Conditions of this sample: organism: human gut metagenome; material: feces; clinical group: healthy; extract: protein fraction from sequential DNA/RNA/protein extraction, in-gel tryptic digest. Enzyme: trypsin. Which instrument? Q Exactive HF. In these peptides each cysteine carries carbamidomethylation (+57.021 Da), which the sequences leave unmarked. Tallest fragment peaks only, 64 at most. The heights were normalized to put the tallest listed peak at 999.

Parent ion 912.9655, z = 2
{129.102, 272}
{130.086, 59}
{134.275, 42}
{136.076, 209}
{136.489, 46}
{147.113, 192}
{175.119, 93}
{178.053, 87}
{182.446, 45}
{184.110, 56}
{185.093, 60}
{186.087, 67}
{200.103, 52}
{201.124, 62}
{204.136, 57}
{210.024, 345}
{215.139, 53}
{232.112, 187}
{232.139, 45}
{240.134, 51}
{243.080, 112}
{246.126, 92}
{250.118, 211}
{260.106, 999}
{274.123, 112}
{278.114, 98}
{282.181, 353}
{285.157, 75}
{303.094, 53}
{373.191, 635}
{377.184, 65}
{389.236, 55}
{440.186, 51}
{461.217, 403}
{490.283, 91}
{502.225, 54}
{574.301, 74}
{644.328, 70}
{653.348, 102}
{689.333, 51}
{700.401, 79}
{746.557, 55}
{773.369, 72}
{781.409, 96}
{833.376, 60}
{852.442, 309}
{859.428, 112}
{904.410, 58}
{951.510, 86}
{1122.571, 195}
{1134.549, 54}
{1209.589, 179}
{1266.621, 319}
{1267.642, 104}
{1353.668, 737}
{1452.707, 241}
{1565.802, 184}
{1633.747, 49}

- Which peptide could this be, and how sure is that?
  1. VCLVSGSGNVAQYTIEK: firm

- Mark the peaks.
  129.102 y1-H2O; 130.086 y1-NH3; 136.076 immonium Y; 147.113 y1; 200.103 internal AQ; 215.139 internal TI; 232.112 a2; 260.106 b2; 373.191 b3; 389.236 y3; 490.283 y4; 653.348 y5; 781.409 y6; 852.442 y7; 951.510 y8; 1122.571 y10; 1209.589 y11; 1266.621 y12; 1353.668 y13; 1452.707 y14; 1565.802 y15

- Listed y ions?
  y1, y3, y4, y5, y6, y7, y8, y10, y11, y12, y13, y14 and y15.

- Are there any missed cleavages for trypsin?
  Zero missed sites.